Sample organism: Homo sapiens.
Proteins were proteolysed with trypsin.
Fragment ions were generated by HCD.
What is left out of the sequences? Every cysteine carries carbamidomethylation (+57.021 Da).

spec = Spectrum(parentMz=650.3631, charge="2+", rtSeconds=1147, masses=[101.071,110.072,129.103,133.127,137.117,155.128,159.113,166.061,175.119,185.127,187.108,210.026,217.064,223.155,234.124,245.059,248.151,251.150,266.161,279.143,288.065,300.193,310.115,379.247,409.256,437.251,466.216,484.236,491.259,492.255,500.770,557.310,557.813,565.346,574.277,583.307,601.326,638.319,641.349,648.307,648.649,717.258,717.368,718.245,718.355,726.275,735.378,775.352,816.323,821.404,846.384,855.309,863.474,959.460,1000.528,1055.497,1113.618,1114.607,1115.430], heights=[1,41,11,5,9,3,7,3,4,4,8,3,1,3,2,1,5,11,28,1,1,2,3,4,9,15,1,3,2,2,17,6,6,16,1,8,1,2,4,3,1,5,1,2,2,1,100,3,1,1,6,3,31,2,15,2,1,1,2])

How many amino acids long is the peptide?
A total of 11 residues.

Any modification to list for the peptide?
No, nothing to report.

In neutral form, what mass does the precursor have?
1298.712 Da; that is (m/z − 1.00728) times 2.

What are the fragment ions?
y1 = 175.119, y4 = 491.259, y6 = 735.378, y7 = 863.474, y8 = 1000.528, y8++ = 500.770, y9 = 1113.618, y9++ = 557.310, b2 = 187.108, b3 = 300.193, b4 = 437.251, b5 = 565.346, y6-H2O = 717.368, y6-NH3 = 718.355, y8-NH3++ = 492.255, a2 = 159.113, a4 = 409.256, int IH-CO = 223.155, int IH = 251.150, int HK = 266.161, int IHK = 379.247, imm(Q) = 101.071, imm(H) = 110.072, y9++ iso1 = 557.813

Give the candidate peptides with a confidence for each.
SVIHKPFTQSR [0.99]

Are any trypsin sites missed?
Zero.

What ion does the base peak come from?
The annotation at m/z 735.378 is y6, which stands for the last 6 residues (PFTQSR), charge 1+.

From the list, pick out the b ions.
b2, b3, b4 and b5.